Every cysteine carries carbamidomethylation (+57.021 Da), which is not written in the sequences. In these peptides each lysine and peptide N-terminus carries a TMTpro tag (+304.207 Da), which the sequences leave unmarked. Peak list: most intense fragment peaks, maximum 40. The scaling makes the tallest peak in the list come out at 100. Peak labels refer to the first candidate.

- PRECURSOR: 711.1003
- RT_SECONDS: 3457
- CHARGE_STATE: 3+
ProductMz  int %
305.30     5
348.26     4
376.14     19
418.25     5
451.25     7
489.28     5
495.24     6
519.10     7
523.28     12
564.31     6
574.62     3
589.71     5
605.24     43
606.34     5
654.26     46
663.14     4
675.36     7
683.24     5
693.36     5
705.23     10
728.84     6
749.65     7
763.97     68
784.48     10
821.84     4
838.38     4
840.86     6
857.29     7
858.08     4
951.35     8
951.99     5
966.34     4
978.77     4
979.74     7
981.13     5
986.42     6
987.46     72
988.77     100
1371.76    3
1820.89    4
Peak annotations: 451.25 y1 | 605.24 y3 | 728.84 y7(2+) | 821.84 y8(2+) | 418.25 b1 | 489.28 b2 | 675.36 b3 | 838.38 b4 | 763.97 b7(2+) | 840.86 b9(2+) | 705.23 precursor-H2O(3+) | 606.34 y3 iso1
Suggested sequence: LAWYQQKPGK (0.99)
Monoisotopic mass: 2130.2771 Da
Precursor error: +0.9 ppm
Explained intensity: 31%
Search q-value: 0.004
Measured neutral mass: 2130.279 Da
Order not shown by the fragments: Q5-K7, P8-G9

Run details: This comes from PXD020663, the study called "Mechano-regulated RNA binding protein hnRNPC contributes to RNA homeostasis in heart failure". Biological source: Homo sapiens. Protease for the digest: trypsin. MS2 spectra: CID, acquired on Orbitrap Fusion Lumos. The fragment scans are low resolution (about ±0.5 m/z).